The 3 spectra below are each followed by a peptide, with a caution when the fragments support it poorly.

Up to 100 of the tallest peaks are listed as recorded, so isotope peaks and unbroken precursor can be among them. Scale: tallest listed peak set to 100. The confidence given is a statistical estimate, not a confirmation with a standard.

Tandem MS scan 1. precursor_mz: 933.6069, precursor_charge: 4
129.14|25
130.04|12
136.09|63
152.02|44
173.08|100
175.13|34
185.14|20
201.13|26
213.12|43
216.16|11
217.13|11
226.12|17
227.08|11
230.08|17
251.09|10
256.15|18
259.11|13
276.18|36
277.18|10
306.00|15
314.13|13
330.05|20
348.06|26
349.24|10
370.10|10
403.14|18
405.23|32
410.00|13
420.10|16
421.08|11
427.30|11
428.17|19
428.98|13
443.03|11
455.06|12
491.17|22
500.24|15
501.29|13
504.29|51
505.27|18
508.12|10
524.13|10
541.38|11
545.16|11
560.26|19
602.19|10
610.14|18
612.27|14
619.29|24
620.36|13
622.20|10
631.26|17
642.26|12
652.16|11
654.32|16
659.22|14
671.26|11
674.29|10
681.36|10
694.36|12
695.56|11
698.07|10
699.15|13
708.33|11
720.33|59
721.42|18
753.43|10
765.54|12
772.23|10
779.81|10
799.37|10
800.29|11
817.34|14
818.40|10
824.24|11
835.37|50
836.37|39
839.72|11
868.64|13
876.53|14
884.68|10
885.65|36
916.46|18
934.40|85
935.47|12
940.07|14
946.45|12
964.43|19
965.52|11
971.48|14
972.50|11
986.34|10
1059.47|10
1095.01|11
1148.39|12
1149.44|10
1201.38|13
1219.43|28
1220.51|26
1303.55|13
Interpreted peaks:
175.13 y1+
276.18 y2+
405.23 y3+
504.29 y4+
619.29 y5+
720.33 y6+
835.37 y7+
964.43 y8+
201.13 b2+
654.32 b6+
971.48 b9+
817.34 y7-H2O+
946.45 y8-H2O+
1148.39 y10-H3PO4+
1219.43 y11-H3PO4+
500.24 b5-NH3+
642.26 b12-H3PO4++
173.08 a2+
259.11 y2-NH3+ or b5++
136.09 immonium Y
505.27 y4+ isotope
721.42 y6+ isotope
965.52 y8+ isotope
972.50 b9+ isotope
1149.44 y10-H3PO4+ isotope
1220.51 y11-H3PO4+ isotope
Interpretation: TVSTQHSTES[Phospho]QDNDQPDYDSVAS[Phospho]DEDTDVETR
Chance of being right: 60%
Could also be: TVSTQHSTESQDNDQPDYDS[Phospho]VAS[Phospho]DEDTDVETR (prob. 10%); TVSTQHS[Phospho]TESQDNDQPDYDSVAS[Phospho]DEDTDVETR (prob. 10%); TVSTQHST[Phospho]ESQDNDQPDYDSVAS[Phospho]DEDTDVETR (prob. 5%)

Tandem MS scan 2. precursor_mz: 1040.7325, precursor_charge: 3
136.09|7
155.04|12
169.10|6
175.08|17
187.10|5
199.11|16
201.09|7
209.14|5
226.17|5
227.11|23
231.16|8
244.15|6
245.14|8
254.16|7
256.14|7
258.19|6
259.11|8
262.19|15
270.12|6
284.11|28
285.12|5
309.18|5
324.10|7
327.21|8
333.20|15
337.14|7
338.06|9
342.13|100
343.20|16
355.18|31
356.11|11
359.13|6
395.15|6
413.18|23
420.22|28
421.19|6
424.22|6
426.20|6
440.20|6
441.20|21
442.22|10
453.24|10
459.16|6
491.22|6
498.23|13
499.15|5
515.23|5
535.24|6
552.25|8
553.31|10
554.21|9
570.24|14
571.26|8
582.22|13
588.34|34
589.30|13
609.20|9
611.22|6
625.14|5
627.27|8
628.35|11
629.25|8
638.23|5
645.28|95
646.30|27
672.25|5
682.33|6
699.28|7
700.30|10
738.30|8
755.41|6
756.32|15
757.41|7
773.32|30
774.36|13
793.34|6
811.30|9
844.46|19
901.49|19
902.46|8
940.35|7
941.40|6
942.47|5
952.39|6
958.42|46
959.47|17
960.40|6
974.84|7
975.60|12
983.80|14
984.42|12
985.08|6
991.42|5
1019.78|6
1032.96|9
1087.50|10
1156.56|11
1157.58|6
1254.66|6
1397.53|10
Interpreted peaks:
175.08 y1+
262.19 y2+
333.20 y3+
420.22 y4+
491.22 y5+
588.34 y6+
645.28 y7+
773.32 y8+
844.46 y9+
901.49 y10+
1087.50 y12+
1254.66 y13+
259.11 b2+
699.28 b6+
756.32 b7+
700.30 b14++
244.15 y2-H2O+
245.14 y2-NH3+
570.24 y6-H2O+
628.35 y7-NH3+
1156.56 y13-H3PO4+
984.42 y21-H3PO4++
338.06 b3-H2O+
582.22 b5-H2O+
738.30 b7-H2O+
231.16 a2+
958.42 b9+ or y11+
1032.96 b20-H3PO4++ or y22-H3PO4++
421.19 y4+ isotope
589.30 y6+ isotope
646.30 y7+ isotope
757.41 b7+ isotope
774.36 y8+ isotope
902.46 y10+ isotope
1157.58 y13-H3PO4+ isotope
Interpretation: EEPEDVGMAPGEASQGS[Phospho]DS[Phospho]EGGAQGPASASR
Chance of being right: 50%
Could also be: EEPEDVGMAPGEAS[Phospho]QGS[Phospho]DSEGGAQGPASASR (prob. 35%); EEPEDVGMAPGEAS[Phospho]QGSDS[Phospho]EGGAQGPASASR (prob. 15%)

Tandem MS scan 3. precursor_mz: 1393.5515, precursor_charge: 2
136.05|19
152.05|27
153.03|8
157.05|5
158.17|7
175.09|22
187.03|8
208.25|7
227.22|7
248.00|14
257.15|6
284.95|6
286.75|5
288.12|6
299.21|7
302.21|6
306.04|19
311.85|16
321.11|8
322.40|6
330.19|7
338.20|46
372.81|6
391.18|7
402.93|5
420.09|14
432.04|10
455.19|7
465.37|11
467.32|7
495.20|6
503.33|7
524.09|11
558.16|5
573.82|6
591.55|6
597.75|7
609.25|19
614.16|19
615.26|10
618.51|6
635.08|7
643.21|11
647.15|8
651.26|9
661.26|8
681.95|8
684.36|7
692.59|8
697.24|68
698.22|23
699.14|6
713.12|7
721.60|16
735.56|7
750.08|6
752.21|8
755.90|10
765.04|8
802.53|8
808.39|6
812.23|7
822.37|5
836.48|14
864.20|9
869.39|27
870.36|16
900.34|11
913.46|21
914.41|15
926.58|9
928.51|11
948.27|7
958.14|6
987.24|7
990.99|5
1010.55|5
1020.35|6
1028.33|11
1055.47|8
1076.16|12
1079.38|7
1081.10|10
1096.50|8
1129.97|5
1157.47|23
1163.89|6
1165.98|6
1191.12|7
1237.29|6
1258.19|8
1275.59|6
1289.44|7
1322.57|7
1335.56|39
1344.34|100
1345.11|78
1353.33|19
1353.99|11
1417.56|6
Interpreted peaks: none
Interpretation: not identified

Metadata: Sample origin: Mus musculus. The spectra were recorded on Orbitrap Fusion Lumos. Low-resolution MS/MS; allow 0.5 m/z on fragment masses.